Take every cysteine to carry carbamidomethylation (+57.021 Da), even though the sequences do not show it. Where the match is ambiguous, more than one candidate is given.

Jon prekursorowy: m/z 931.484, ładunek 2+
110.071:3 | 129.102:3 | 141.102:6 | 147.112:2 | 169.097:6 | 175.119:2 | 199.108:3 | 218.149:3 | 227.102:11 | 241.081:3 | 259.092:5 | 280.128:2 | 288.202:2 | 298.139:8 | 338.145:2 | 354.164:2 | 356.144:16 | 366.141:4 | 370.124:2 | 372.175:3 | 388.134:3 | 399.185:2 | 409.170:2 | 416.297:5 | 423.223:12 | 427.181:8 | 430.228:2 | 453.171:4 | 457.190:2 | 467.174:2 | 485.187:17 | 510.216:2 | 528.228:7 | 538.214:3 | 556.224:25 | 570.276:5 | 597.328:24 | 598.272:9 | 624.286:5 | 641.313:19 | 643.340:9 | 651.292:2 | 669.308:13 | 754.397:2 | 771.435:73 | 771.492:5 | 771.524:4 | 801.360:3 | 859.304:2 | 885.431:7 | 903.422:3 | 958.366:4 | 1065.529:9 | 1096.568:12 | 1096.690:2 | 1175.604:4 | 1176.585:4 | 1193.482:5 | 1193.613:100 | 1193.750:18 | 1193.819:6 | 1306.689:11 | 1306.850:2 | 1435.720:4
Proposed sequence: APEEELPPLDPEEIRK
Assignment confidence: confident, 99%
Runners-up: -
Chemical formula: C82H132N20O29 | Monoisotopic mass: 1860.9469 Da | Intensity explained: 50% | Measured neutral mass: 1860.953 Da
Assigned peaks:
110.071:3 n/a | 129.102:3 y1-H2O | 141.102:6 a2 | 147.112:2 y1 | 169.097:6 b2 | 175.119:2 n/a | 199.108:3 n/a | 218.149:3 n/a | 227.102:11 n/a | 241.081:3 n/a | 259.092:5 n/a | 280.128:2 b3-H2O | 288.202:2 n/a | 298.139:8 b3 | 338.145:2 n/a | 354.164:2 int(EEL-H2O) | 356.144:16 int(PEE) | 366.141:4 n/a | 370.124:2 int(EEE-H2O) | 372.175:3 int(EEL) | 388.134:3 int(EEE) | 399.185:2 a4 | 409.170:2 b4-H2O | 416.297:5 y3 | 423.223:12 int(PPLD) | 427.181:8 b4 | 430.228:2 n/a | 453.171:4 n/a | 457.190:2 n/a | 467.174:2 n/a | 485.187:17 int(PEEE) | 510.216:2 n/a | 528.228:7 a5 | 538.214:3 b5-H2O | 556.224:25 b5 | 570.276:5 n/a | 597.328:24 y10++ | 598.272:9 int(PEEEL) | 624.286:5 n/a | 641.313:19 a6 | 643.340:9 n/a | 651.292:2 b6-H2O | 669.308:13 b6 | 754.397:2 n/a | 771.435:73 y6 | 771.492:5 n/a | 771.524:4 n/a | 801.360:3 n/a | 859.304:2 n/a | 885.431:7 n/a | 903.422:3 n/a | 958.366:4 n/a | 1065.529:9 n/a | 1096.568:12 n/a | 1096.690:2 n/a | 1175.604:4 n/a | 1176.585:4 n/a | 1193.482:5 n/a | 1193.613:100 n/a | 1193.750:18 n/a | 1193.819:6 n/a | 1306.689:11 n/a | 1306.850:2 n/a | 1435.720:4 n/a

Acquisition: The origin of the sample is Homo sapiens. Sample details: clinical group: histologically normal; time: adult; material: CD8+ T cells; extract: basic reversed-phase peptide fractionation; method: basic reversed-phase fractionation, LTQ Orbitrap Elite; fraction: 19. For digestion, trypsin was used. Fragmentation mode: HCD.